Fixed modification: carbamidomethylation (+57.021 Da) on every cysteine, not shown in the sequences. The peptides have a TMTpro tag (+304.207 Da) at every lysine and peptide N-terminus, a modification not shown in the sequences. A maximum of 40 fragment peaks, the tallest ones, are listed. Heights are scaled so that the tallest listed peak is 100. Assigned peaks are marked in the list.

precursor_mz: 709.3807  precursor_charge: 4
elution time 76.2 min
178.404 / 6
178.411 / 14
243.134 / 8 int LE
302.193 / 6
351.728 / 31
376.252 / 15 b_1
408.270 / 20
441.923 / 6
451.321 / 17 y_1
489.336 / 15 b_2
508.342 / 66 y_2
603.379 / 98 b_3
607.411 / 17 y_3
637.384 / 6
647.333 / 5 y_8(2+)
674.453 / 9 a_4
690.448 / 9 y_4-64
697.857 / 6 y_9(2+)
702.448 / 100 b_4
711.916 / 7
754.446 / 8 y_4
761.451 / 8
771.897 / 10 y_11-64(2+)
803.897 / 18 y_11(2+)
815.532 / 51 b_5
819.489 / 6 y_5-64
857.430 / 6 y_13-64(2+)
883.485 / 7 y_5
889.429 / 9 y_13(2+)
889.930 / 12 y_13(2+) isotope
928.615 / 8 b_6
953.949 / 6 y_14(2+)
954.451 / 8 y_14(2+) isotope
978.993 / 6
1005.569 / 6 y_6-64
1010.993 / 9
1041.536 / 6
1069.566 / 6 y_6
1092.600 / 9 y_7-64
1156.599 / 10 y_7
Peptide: AINVLLEGNPDTHSWEM[+15.9949]VGK
Match probability: 0.99
Alternative assignments: none close
Modified residues: oxidation on M17 | Formula: C113[13C]14H202N28[15N]4O38S | Explained intensity: 81% | Backbone bonds with an ion: 17 of 19 | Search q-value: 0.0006 | From protein: Ubiquitin-associated protein 2-like (UBAP2L, Q14157) | Position in protein: 82-101 | Protein's organism: Homo sapiens | Measured neutral mass: 2833.494 Da | Residues whose order the peaks leave open: G8-N9, P10-D11

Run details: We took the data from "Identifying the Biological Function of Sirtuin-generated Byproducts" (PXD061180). Sample species: Homo sapiens. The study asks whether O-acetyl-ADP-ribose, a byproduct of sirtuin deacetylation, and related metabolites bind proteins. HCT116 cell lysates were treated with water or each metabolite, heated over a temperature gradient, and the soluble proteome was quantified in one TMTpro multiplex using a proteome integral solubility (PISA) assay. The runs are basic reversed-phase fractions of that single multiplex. The protease here was trypsin. MS2 spectra: HCD, acquired on Orbitrap Fusion Lumos.